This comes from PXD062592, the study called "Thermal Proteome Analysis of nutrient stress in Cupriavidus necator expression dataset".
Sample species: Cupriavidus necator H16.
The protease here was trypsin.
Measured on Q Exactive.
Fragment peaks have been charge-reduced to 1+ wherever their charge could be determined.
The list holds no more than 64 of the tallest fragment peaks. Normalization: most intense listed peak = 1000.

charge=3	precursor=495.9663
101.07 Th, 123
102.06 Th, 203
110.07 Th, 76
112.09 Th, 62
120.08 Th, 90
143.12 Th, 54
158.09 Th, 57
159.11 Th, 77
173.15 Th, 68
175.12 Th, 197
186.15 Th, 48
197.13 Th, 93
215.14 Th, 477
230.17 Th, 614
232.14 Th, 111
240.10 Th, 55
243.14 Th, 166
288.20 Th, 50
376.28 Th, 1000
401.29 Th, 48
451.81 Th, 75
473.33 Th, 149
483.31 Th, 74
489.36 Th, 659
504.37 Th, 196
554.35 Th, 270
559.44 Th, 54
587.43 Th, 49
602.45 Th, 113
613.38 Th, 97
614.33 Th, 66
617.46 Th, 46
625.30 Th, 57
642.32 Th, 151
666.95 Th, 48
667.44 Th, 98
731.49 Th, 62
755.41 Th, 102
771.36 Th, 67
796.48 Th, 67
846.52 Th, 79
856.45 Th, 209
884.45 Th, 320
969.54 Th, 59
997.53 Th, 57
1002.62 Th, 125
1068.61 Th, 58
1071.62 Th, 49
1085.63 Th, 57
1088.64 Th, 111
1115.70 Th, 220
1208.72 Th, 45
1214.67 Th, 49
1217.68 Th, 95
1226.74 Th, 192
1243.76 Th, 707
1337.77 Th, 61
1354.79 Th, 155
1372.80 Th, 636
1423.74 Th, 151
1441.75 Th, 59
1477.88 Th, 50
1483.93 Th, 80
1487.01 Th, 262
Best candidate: LEQLRDEILK(tmt) (prob. 99%)
Formula: C63[13C]4H117N16[15N]O20; Share of listed intensity explained: 64%; Cleavages seen: 9 of 9; Residues whose order the peaks leave open: none
Assigned peaks:
y1: 376.28
y2: 489.36
y3: 602.45
y4: 731.49
y5: 846.52
y6: 1002.62
y7: 1115.70
y8: 1243.76
y9: 1372.80
b2: 243.14
b6: 755.41
b7: 884.45
b8: 997.53
y8-NH3: 1226.74
y8-H2O++: 613.38
y9-H2O: 1354.79
a2: 215.14
a7: 856.45
a8: 969.54
immonium Q: 101.07
immonium E: 102.06
immonium R-NH3: 112.09
whole tag: 230.17